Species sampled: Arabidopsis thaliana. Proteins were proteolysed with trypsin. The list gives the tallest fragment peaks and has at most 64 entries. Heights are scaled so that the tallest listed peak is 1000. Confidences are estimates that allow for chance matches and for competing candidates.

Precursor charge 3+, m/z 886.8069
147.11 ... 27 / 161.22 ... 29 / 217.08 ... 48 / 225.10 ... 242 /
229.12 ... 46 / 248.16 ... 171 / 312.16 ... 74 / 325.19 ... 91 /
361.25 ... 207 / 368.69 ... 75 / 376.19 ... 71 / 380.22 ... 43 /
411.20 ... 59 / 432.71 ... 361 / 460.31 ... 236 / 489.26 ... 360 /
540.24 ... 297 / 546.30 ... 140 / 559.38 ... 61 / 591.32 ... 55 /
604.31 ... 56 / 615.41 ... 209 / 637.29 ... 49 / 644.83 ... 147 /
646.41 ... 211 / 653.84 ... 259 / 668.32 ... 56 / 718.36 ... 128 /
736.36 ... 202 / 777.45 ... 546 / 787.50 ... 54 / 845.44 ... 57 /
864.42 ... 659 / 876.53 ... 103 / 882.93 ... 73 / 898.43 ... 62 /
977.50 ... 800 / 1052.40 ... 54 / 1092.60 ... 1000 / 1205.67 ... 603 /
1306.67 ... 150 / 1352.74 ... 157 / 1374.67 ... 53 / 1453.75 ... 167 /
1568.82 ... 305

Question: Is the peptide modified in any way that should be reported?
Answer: Nope.

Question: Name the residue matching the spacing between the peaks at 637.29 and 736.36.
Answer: The spacing of 99.07 matches valine (V), whose residue mass is 99.07.

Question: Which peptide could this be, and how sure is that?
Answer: SHSVEPVQIIDTFLDTVMSVVLTK
Estimated probability: 99%

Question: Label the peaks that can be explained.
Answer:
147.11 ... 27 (y1) / 161.22 ... 29 (unassigned) / 217.08 ... 48 (internal-DT) / 225.10 ... 242 (b2) /
229.12 ... 46 (internal-VE) / 248.16 ... 171 (y2) / 312.16 ... 74 (unassigned) / 325.19 ... 91 (internal-PVQ) /
361.25 ... 207 (y3) / 368.69 ... 75 (b7++) / 376.19 ... 71 (internal-FLD) / 380.22 ... 43 (unassigned) /
411.20 ... 59 (b4) / 432.71 ... 361 (b8++) / 460.31 ... 236 (y4) / 489.26 ... 360 (b9++) /
540.24 ... 297 (b5) / 546.30 ... 140 (unassigned) / 559.38 ... 61 (y5) / 591.32 ... 55 (unassigned) /
604.31 ... 56 (unassigned) / 615.41 ... 209 (unassigned) / 637.29 ... 49 (b6) / 644.83 ... 147 (b12-H2O++) /
646.41 ... 211 (y6) / 653.84 ... 259 (b12++) / 668.32 ... 56 (unassigned) / 718.36 ... 128 (b7-H2O) /
736.36 ... 202 (b7) / 777.45 ... 546 (y7) / 787.50 ... 54 (unassigned) / 845.44 ... 57 (unassigned) /
864.42 ... 659 (b8) / 876.53 ... 103 (y8) / 882.93 ... 73 (unassigned) / 898.43 ... 62 (unassigned) /
977.50 ... 800 (b9) / 1052.40 ... 54 (unassigned) / 1092.60 ... 1000 (y10) / 1205.67 ... 603 (unassigned) /
1306.67 ... 150 (b12) / 1352.74 ... 157 (y12) / 1374.67 ... 53 (unassigned) / 1453.75 ... 167 (unassigned) /
1568.82 ... 305 (y14)

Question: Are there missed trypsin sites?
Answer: It has none.

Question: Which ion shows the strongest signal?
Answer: m/z 1092.60 represents y10, namely the last 10 residues (DTVMSVVLTK), charge 1+.

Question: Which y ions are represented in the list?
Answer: y1, y2, y3, y4, y5, y6, y7, y8, y10, y12 and y14.